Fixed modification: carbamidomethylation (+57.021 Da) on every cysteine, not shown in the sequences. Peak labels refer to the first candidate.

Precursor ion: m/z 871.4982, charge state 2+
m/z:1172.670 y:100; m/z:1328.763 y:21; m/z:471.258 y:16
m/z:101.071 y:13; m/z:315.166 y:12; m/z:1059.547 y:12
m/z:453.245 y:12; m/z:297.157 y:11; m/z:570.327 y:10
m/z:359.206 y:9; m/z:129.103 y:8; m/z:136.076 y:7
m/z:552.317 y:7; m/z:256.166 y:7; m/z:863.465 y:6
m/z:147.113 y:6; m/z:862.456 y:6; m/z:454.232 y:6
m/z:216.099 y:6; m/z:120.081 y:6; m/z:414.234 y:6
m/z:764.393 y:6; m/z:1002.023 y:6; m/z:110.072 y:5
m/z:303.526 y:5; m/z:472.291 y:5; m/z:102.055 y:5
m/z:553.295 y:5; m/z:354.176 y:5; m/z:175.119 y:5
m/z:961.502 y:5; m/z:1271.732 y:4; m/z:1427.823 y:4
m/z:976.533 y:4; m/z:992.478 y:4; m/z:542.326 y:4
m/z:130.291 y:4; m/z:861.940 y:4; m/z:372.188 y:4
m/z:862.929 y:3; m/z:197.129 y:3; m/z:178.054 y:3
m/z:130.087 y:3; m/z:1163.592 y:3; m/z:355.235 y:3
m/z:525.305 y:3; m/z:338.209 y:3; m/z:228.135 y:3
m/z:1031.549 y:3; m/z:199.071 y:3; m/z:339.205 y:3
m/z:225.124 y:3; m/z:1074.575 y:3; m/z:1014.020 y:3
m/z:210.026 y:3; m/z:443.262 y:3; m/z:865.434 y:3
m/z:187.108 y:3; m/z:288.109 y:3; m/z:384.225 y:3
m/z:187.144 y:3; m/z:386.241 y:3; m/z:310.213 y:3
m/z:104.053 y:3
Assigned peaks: y1 +R = 175.119; y3 +PS = 359.206; y4 +I = 472.291; y6 +YE = 764.393; y7 +V = 863.465; y10 +PVI = 1172.670; y11 +V = 1271.732; y12 +G = 1328.763; y13 +V = 1427.823; b2 +VS = 187.108; b3 +Q = 315.166; b4 +V = 414.234; b5 +G = 471.258; b6 +V = 570.327; b3-18 = 297.157; b5-18 = 453.245; b5-17 = 454.232; b6-18 = 552.317; b6-17 = 553.295; a4 = 386.241; a5 = 443.262; internal-VP = 197.129; internal-SQ = 216.099; internal-QV = 228.135; internal-VGV = 256.166; internal-PVI = 310.213; internal-SQVG = 372.188; internal-QVGV = 384.225; Imm-Q = 101.071; Imm-E = 102.055; Imm-Y = 136.076
Leading candidate: VSQVGVPVIVYEIPSR (0.99)
Modified residues: none
Calculated monoisotopic mass: 1740.9774 Da
Error: +2.5 ppm
Matched intensity: 69%
Measured neutral mass: 1740.982 Da
Order not shown by the fragments: V1-S2, P7-I9, Y11-E12, P14-S15

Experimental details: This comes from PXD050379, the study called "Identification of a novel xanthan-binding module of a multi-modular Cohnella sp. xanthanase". Source organism: Cohnella sp. Protease: trypsin. Mass spectrometer: Q Exactive HF. Fragmentation method: HCD.